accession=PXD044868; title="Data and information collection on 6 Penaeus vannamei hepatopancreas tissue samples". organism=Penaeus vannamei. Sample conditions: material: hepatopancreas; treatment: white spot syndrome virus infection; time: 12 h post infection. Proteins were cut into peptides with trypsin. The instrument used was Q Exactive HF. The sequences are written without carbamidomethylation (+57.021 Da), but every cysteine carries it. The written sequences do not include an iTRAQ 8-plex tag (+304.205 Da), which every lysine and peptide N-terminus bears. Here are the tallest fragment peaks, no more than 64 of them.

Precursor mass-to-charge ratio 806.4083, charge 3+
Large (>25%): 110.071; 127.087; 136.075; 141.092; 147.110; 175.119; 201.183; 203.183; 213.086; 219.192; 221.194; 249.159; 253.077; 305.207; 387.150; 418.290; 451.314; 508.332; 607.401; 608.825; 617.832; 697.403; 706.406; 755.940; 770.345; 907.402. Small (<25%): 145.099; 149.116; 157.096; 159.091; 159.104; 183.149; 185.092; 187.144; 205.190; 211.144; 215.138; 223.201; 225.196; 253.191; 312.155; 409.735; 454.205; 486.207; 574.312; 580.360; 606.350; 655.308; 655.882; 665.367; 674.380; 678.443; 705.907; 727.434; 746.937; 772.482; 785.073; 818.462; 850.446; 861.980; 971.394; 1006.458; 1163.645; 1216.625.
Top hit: RLEDLSESIVHDFSYM[+15.9949]R
Certainty: good, 90%
Mods: oxidation on M16 | Molecular formula: C98[13C]7H165N28[15N]O34S | Error: +1.3 ppm | Matched intensity: 28% | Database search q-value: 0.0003 | From protein: Transmembrane emp24 domain-containing protein (C7M84_005609, A0A3R7M9P9) | Residues: 140-156 | Measured neutral mass: 2416.203 Da | Order not fixed by the main ion series: R1-D4, L5-E7, H11-M16
Assignments: 110.071 (H immonium); 136.075 (Y immonium); 175.119 (y1); 409.735 (b4 2+); 454.205 (y7-CH4SO 2+); 486.207 (y7 2+); 574.312 (b7 2+); 608.825 (b8-H2O 2+); 617.832 (b8 2+); 665.367 (b9-H2O 2+); 674.380 (b9 2+); 770.345 (y6-CH4SO); 785.073 (precursor-CH4SO 3+); 818.462 (b4); 907.402 (y7-CH4SO); 971.394 (y7); 1216.625 (b8-H2O)